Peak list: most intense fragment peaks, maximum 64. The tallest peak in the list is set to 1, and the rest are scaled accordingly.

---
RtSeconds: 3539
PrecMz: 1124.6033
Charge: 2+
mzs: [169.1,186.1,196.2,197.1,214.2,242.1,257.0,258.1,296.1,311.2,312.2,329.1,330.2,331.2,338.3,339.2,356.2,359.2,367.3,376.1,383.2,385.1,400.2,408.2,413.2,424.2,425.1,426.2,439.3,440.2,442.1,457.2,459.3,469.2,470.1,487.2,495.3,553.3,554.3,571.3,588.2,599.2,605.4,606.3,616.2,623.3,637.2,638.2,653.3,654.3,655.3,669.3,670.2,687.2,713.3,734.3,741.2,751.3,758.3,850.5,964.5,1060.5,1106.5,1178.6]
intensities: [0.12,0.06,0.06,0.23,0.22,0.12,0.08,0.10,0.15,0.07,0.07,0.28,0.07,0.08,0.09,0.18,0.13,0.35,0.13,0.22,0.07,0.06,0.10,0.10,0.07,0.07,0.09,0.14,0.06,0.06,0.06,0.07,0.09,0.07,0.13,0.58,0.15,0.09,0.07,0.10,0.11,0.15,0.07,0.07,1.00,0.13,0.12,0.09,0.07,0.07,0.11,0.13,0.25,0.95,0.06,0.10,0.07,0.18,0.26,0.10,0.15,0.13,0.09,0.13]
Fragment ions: 367.3 (y2) | 495.3 (y3) | 623.3 (y4) | 751.3 (y5) | 850.5 (y6) | 964.5 (y7) | 1178.6 (y9) | 242.1 (b2) | 356.2 (b3) | 571.3 (b5) | 186.1 (y1-H2O) | 605.4 (y4-H2O) | 734.3 (y5-NH3) | 338.3 (b3-H2O) | 339.2 (b3-NH3) | 425.1 (b4-H2O) | 426.2 (b4-NH3) | 553.3 (b5-H2O) | 655.3 (b6-NH3) | 214.2 (a2) | 1060.5 (y8-NH3 or y18++)
ID: QINSQTLGLDTLNVQQKYK[Carbamidomethyl] (confidence 45%) / QINSQTLGLDTLNVQQK[Carbamidomethyl]YK (confidence 25%)
Positional isomers that this scan does not fully resolve.

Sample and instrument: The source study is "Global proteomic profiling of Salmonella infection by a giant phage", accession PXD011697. Taxonomy: Salmonella phage SPN3US. The protease used was trypsin. Run on Orbitrap Fusion Lumos. Fragment masses are of low resolution, good to about 0.5 m/z.